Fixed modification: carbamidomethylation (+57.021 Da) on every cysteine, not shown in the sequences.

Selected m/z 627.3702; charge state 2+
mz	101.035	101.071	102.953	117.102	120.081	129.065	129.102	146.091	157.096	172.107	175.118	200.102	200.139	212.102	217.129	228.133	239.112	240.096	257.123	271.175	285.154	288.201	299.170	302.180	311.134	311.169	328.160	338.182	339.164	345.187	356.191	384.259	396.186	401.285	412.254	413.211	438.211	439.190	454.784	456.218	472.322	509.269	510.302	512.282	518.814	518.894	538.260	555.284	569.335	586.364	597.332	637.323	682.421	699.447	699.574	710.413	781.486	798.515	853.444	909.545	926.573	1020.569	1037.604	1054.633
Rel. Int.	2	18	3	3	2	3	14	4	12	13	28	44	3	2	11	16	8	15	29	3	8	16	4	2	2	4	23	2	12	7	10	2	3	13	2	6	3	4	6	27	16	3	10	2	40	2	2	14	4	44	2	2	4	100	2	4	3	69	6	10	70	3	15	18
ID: (+43.01)-GVQQVLNALIR [strong, 85%]; else other [very weak, 15%]
PTMs: carbamylation on the N-terminus | Elemental formula: C54H96N18O16 | Calculated mass: 1252.7252 Da | Precursor error: +0.5 ppm | Bonds covered: 10 of 10 | Measured neutral mass: 1252.726 Da
What each peak is: 101.04 b(1)+; 101.07 Imm-Q; 172.11 a(2)+; 175.12 y(1)+; 200.10 b(2)+; 200.14 int(VQ-CO); 228.13 int(VQ); 257.12 int(QQ); 271.18 y(2)-NH3+; 288.20 y(2)+; 299.17 int(LNA); 311.13 b(3)-NH3+; 328.16 b(3)+; 356.19 int(VQQ); 384.26 y(3)-NH3+; 401.29 y(3)+; 412.25 int(LNAL); 438.21 b(4)-H2O+; 439.19 b(4)-NH3+; 456.22 b(4)+; 472.32 y(4)+; 538.26 b(5)-NH3+; 555.28 b(5)+; 569.34 y(5)-NH3+; 586.36 y(5)+; 682.42 y(6)-NH3+; 699.45 y(6)+; 781.49 y(7)-NH3+; 798.52 y(7)+; 853.44 b(8)+; 909.55 y(8)-NH3+; 926.57 y(8)+; 1037.60 y(9)-NH3+; 1054.63 y(9)+

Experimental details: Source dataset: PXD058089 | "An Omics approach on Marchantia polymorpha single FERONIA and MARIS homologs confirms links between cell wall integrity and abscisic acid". Sample source (organism): Marchantia polymorpha. Experimental condition: run type: fraction series; material: thallus with rhizoids; pooled conditions: Tak-1, Tak-2, Mpfer-1, Mpmri-1; extract: strong cation exchange fractionation; fraction: SCX fraction 5. Proteolytic enzyme: trypsin. Fragmentation by HCD; spectra measured on Q Exactive Plus.